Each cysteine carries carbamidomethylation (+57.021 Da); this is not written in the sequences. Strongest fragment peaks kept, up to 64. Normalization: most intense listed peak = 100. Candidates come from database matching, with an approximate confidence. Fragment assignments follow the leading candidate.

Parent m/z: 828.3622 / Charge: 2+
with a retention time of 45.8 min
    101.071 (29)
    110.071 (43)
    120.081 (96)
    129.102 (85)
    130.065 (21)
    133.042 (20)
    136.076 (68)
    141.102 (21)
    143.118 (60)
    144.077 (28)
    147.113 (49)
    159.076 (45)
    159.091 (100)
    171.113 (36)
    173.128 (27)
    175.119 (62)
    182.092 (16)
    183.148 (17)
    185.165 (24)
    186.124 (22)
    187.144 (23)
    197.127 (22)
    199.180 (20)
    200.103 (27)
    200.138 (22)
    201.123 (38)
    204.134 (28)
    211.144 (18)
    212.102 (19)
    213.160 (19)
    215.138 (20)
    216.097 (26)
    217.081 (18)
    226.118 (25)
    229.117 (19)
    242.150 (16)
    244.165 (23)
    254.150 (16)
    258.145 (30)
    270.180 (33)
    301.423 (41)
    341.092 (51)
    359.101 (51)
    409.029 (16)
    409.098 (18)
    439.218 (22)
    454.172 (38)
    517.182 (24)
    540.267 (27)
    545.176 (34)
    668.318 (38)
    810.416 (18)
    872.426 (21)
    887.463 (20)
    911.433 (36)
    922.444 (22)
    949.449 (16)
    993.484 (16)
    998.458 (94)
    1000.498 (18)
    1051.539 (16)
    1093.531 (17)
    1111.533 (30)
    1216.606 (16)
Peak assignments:
y1 147.113
y3 439.218
y4 540.267
y6 668.318
y8 911.433
y9 998.458
y10 1111.533
b3 359.101
b4 545.176
y1-18 129.102
y2-18 258.145
y10-18 1093.531
b3-18 341.092
a4 517.182
imm. Q 101.071
imm. C(cam) 133.042
imm. Y 136.076
imm. W 159.091
Putative IDs:
1. [-17.0265]-QSCWISGWGATYEK	99%
Modifications: cyclisation to pyroglutamate on the N-terminus
Formula: C75H102N18O23S
Mass error: +0.8 ppm
Intensity explained: 40%
Bond coverage: 8 of 13
Protein's organism: Equus caballus

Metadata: Sample source (organism): Equus caballus. Sample conditions: material: embryo (conceptus). Proteins were proteolysed with trypsin. Acquired on Q Exactive HF with HCD.